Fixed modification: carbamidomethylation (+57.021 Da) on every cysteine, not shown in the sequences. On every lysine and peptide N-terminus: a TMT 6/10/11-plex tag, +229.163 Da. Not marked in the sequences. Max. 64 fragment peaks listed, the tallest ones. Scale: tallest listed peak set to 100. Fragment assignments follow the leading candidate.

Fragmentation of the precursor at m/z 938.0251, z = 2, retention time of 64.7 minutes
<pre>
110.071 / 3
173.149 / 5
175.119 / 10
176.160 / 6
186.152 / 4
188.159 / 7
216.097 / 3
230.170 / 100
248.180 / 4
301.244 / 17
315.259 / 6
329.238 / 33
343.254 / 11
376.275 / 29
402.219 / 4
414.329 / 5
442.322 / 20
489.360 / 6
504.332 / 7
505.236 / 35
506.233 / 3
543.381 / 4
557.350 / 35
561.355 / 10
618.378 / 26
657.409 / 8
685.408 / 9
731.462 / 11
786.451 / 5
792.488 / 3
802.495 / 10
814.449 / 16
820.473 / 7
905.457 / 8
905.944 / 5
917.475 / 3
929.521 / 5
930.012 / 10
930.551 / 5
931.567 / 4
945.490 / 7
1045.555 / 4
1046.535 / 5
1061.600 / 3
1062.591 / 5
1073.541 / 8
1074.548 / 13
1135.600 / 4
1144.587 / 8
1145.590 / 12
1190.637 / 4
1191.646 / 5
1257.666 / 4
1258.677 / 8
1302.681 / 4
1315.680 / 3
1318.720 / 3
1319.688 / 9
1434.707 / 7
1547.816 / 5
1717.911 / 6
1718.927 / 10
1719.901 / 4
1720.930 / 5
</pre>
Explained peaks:
intact tag: 230.17
b3+: 557.35
b1+: 329.24
y1+: 376.28
y4+: 618.38
b2+: 442.32
a1+: 301.24
b5+: 814.45
y5+: 731.46
y3+: 561.36
y6+: 802.50
b4+: 685.41
b7+: 1073.54
a4+: 657.41
b8+: 1144.59
y2+: 504.33
b6+: 945.49
y7+: 930.55
a5+: 786.45
y9+ 13C: 1191.65
a2+: 414.33
y9+: 1190.64
a7+: 1045.56
b9+: 1257.67
y8+: 1061.60
Suggested sequence: VIDQEMQAIGGQK (secure, 99%)
Modifications: only the fixed ones
Molecular formula: C75[13C]8H141N19[15N]2O25S
Calculated monoisotopic mass: 1874.0337 Da
Error: +1.0 ppm
Matched intensity: 60%
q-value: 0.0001
Measured neutral mass: 1874.036 Da
Order not fixed by the main ion series: none

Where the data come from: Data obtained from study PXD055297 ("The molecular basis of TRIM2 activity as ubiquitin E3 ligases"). Species in the dataset: Homo sapiens and Mus musculus. The protease used was trypsin. The fragments were produced by HCD.